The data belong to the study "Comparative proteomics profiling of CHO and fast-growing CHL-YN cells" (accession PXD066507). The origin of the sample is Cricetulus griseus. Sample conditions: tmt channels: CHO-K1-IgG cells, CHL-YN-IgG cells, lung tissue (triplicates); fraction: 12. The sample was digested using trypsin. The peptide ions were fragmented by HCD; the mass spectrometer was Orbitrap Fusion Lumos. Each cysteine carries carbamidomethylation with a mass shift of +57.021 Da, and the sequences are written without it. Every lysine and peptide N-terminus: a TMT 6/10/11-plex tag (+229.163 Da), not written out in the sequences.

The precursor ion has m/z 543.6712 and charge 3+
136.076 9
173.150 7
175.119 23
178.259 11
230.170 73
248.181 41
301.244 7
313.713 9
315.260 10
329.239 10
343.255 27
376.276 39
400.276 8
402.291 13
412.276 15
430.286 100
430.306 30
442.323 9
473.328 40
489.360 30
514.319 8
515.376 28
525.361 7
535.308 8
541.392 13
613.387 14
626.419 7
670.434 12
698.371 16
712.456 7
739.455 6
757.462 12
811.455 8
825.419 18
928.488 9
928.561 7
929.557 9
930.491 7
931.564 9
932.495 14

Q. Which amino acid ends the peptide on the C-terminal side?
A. Lysine (K).

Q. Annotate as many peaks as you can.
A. 376.28 (y1 +K); 473.33 (y2 +P); 329.24 (b1 +V); 442.32 (b2 +I); 541.39 (b3 +V); 670.43 (b4 +E); 757.46 (b5 +S); 929.56 (b7 +AT); 739.46 (b5-H2O); 301.24 (a1); 230.17 (tag ion)

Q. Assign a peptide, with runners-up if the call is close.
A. VIVESATNIPK, probability 99%

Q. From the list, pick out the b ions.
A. b1, b2, b3, b4, b5 and b7.

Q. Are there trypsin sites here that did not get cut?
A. No missed sites.